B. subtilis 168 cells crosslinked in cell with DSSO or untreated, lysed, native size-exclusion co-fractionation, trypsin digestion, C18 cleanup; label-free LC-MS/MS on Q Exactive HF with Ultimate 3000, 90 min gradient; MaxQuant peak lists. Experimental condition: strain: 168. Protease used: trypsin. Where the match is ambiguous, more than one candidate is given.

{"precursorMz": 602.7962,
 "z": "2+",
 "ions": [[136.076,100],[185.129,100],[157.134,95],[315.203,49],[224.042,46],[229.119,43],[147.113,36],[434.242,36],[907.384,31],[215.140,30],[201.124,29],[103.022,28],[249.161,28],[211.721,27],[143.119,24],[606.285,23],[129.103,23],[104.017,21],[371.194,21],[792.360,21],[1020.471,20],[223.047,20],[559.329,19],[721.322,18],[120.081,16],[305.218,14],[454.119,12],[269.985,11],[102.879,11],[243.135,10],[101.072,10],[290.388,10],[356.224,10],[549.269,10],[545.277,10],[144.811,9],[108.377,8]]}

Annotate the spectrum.
y1+ +K = 147.113; y3+ +WT = 434.242; y4+ +N[Deamidated] = 549.269; y5+ +G = 606.285; y6+ +D = 721.322; y7+ +A = 792.360; y8+ +D = 907.384; y9+ +L = 1020.471; b2+ +IA = 185.129; y1-H2O+ = 129.103; a2+ = 157.134; internal ALDA = 371.194

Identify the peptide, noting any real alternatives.
1. IALDADGN[Deamidated]WTK | 0.99

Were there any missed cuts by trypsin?
None present.

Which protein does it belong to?
Glycine--tRNA ligase beta subunit (glyS, P54381), residues 79 to 89.

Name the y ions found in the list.
y1, y3, y4, y5, y6, y7, y8 and y9.